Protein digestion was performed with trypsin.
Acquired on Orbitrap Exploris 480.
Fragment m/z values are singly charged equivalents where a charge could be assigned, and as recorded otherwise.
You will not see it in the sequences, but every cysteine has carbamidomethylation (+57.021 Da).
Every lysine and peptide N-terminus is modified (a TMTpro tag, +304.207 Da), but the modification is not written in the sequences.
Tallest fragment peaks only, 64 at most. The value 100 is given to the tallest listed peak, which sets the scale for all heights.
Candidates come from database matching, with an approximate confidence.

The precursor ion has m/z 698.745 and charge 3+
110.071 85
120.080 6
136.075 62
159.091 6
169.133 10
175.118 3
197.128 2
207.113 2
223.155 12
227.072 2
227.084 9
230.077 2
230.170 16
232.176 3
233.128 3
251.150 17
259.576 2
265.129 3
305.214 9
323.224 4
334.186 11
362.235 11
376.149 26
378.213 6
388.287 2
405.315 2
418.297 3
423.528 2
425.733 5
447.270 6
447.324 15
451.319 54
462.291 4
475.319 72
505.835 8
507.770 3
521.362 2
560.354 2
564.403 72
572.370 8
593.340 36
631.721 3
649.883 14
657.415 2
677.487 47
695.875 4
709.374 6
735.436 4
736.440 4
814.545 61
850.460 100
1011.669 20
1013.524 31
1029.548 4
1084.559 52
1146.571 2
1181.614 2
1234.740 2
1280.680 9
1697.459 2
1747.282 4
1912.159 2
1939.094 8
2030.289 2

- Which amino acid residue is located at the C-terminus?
  That is lysine (K).

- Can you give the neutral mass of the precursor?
  2093.213 Da, i.e. (m/z − 1.00728) × 3.

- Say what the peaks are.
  [(451.319, "y1"), (564.403, "y2"), (677.487, "y3"), (814.545, "y4"), (505.835, "y6++"), (362.235, "b1"), (475.319, "b2"), (572.370, "b3"), (735.436, "b4"), (850.460, "b5"), (1013.524, "b6"), (1084.559, "b7"), (1181.614, "b8"), (1280.680, "b9"), (709.374, "b10++"), (447.324, "a2"), (169.133, "int. PV-CO"), (197.128, "int. PV"), (223.155, "int. HL-CO"), (251.150, "int. HL"), (334.186, "int. PVH"), (376.149, "int. PYD"), (447.270, "int. PVHL"), (560.354, "int. PVHLL"), (110.071, "immonium H"), (136.075, "immonium Y"), (305.214, "whole tag")]

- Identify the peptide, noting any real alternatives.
  GLPYDYAPVHLLK, almost certain, 99%

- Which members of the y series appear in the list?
  y1, y2, y3, y4 and y6.